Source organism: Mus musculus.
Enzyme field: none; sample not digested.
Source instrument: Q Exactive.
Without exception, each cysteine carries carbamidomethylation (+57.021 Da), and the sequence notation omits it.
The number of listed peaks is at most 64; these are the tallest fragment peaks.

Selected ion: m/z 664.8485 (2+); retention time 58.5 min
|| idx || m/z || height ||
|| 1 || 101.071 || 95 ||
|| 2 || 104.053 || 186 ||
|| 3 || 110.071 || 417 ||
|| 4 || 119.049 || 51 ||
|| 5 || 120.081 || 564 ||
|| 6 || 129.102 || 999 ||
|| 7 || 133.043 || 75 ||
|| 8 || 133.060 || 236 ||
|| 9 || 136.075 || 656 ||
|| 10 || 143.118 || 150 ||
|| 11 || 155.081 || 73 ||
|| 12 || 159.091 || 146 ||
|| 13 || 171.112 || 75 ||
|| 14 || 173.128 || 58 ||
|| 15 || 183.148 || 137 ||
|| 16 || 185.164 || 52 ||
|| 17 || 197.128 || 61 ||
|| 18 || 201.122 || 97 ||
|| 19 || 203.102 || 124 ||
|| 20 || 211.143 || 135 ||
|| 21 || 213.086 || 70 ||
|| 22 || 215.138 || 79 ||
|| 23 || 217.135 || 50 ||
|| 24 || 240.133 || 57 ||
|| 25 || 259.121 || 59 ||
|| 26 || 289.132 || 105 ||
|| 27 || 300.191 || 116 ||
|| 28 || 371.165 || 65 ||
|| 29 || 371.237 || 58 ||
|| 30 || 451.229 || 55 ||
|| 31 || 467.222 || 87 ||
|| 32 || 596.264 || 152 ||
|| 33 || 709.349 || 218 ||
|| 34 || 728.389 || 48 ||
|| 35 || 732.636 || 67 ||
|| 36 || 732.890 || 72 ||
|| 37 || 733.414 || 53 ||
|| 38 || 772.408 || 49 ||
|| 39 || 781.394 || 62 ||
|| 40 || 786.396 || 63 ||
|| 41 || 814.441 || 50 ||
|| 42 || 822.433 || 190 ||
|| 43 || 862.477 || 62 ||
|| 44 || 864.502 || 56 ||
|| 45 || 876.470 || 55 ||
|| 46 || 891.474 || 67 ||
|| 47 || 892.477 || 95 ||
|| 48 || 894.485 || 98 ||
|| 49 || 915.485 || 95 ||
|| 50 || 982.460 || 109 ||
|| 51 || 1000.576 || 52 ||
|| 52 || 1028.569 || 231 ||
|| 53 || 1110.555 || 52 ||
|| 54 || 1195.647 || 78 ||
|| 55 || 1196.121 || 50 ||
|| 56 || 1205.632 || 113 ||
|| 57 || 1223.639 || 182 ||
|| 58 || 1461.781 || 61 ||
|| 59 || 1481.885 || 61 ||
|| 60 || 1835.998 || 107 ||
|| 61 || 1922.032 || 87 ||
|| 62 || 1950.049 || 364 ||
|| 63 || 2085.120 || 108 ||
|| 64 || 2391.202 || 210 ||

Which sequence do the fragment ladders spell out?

The precursor is at m/z 664.8485, its charge is 2+, and its neutral mass is 1327.682 Da.

b series | from N-terminus | start H+ (1.007):
b ion 467.222: +466.215 = an unread stretch
b ion 596.264: +129.042 = E
b ion 709.349: +113.085 = L/I
b ion 822.433: +113.084 = L/I
b ion 982.460: +160.027 = C(+57.02)
b ion 1110.555: +128.095 = K
b ion 1223.639: +113.084 = L/I
From the final b ion to the full peptide (MH+, water subtracted): 87.04 = S

Combined: <466.215>ELLCKLS. These steps give only the mass of each gap. Leu and Ile weigh the same, so both are written L.

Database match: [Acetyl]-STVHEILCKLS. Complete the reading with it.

[Acetyl]-STVH accounts for the 466.215 gap (calc. 466.218).
Peptide mass: 1327.681 Da (calculated).

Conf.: 99%
Ion assignments: 467.222 b4 | 596.264 b5 | 709.349 b6 | 822.433 b7 | 982.460 b8 | 1110.555 b9 | 1223.639 b10 | 201.122 y2-H2O | 213.086 b2-H2O | 1205.632 b10-H2O | 203.102 a2 | 1195.647 a10 | 110.071 imm. H | 133.043 imm. C(cam)